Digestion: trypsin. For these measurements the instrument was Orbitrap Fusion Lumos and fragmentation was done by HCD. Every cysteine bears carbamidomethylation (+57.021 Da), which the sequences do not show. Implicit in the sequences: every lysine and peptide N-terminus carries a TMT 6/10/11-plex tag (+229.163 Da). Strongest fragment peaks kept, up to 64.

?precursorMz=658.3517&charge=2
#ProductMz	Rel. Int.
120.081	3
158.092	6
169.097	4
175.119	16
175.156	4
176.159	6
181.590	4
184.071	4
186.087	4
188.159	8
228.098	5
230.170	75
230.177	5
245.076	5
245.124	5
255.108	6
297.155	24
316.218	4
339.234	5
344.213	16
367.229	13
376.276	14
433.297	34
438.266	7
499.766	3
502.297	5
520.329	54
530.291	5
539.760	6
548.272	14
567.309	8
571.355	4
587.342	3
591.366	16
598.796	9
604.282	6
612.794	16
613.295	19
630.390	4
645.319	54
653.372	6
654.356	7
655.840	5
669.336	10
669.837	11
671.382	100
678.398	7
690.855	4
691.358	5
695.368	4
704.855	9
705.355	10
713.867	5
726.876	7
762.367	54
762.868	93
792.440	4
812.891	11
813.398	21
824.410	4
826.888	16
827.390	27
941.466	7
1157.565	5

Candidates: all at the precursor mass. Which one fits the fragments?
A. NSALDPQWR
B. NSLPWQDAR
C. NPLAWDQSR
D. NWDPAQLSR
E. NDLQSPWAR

Answer: D

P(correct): 0.99
Assignments: y6 (671.382) | whole tag (230.170) | b3 (645.319) | int. PAQ (297.155) | y1 (175.119) | b1 (344.213) | y6-NH3 (654.356) | b6 (941.466) | y1-NH3 (158.092) | y6-H2O (653.372) | y2-NH3 (245.124) | b2 (530.291) | a2 (502.297) | a1 (316.218)
Looks chimeric with: HAEQERDELADEIANSASGK, charge 4, m/z 657.84; its peaks: y1 (376.276) | y2 (433.297) | b2 (438.266) | y3 (520.329) | b3 (567.309) | y4 (591.366) | y5 (678.398) | b4 (695.368) | y6 (792.440) | b5 (824.410)